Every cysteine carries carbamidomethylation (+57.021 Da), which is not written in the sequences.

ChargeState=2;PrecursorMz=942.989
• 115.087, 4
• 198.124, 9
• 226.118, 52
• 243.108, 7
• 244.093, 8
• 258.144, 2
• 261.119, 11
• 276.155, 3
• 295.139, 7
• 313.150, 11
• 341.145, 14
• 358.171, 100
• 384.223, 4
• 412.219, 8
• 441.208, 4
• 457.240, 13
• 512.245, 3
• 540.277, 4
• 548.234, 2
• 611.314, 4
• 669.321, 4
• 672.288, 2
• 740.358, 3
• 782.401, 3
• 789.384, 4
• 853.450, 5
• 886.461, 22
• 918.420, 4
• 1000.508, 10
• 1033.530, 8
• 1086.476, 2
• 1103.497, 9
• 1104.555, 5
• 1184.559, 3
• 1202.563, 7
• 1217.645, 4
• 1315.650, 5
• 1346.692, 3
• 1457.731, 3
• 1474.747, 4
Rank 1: VFDGELQEGQVLIVPQN
ID confidence: 99%
Alternatives: -
Elemental formula: C84H133N21O28
Calculated mass: 1883.9629 Da
Explained intensity: 66%
Bonds covered: 9 of 16
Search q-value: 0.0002
Protein match: Glycinin G3 (GY3, P11828)
Precursor neutral mass: 1883.963 Da
Peptide ends: one end was not made by the enzyme
Order not shown by the fragments: V1-E5, L6-Q7, G9-Q10, Q16-N17
Assignments:
198.12,internal PQ-CO
226.12,internal PQ
243.11,y2-H2O
244.09,y2-NH3
261.12,y2
341.15,y3-NH3
358.17,y3
457.24,y4
548.23,b5
789.38,b7
918.42,b8
1086.48,b10-NH3
1103.50,b10
1184.56,b11-H2O
1202.56,b11
1315.65,b12

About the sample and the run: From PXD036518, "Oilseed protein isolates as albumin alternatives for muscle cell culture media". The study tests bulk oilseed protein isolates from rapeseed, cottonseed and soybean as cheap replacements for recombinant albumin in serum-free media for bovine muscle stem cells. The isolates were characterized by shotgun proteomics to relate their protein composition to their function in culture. Sample conditions: organism: Glycine max; material: soybean protein isolate; extract: alkaline extraction, acid precipitation, soluble at pH 7.2, ultrafiltration 3 kDa. Digestion protease: trypsin. MS/MS on Orbitrap Exploris 480, fragmentation by HCD.